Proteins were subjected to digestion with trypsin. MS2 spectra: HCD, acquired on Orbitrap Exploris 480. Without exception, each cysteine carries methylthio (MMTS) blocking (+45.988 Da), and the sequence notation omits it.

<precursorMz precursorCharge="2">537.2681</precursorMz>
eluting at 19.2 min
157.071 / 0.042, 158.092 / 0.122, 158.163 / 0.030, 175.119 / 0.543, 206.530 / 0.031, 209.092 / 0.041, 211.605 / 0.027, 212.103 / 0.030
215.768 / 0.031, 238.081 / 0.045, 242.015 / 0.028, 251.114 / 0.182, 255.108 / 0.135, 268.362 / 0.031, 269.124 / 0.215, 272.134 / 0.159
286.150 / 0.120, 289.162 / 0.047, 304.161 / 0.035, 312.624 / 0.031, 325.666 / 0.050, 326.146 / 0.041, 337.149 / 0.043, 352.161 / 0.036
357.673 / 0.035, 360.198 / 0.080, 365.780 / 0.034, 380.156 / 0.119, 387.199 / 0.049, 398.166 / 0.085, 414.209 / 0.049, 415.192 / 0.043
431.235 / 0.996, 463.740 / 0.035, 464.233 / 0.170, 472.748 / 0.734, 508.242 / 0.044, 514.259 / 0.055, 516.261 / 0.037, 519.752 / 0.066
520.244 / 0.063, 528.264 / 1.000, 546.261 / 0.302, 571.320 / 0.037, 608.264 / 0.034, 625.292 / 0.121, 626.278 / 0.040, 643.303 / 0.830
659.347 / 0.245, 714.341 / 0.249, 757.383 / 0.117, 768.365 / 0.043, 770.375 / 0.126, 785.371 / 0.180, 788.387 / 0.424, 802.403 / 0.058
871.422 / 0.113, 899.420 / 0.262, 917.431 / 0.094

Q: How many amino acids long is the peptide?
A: 9 residues.

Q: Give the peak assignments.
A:
y1	175.119
y2	289.162
y3	360.198
y4	431.235
y5	546.261
y6	659.347
y7	788.387
y8++	472.748
b2	286.150
b3	415.192
b5	643.303
b6	714.341
b6++	357.673
b7	785.371
b8	899.420
y1-NH3	158.092
y2-NH3	272.134
y4-NH3	414.209
y7-H2O	770.375
y8-H2O++	463.740
y8-NH3++	464.233
b2-NH3	269.124
b3-NH3	398.166
b5-H2O	625.292
b5-NH3	626.278
a3	387.199
a7	757.383
a8	871.422
parent-H2O++	528.264
int. RELD	514.259

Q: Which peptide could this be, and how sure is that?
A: ERELDAANR
Estimated probability: 99%

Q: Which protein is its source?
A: Uncharacterized protein (Mp_1g20920, A0AAF6ASG5), residues 548 to 556 (shared; other genes: 1).

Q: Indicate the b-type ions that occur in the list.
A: b2, b3, b5, b6, b7 and b8.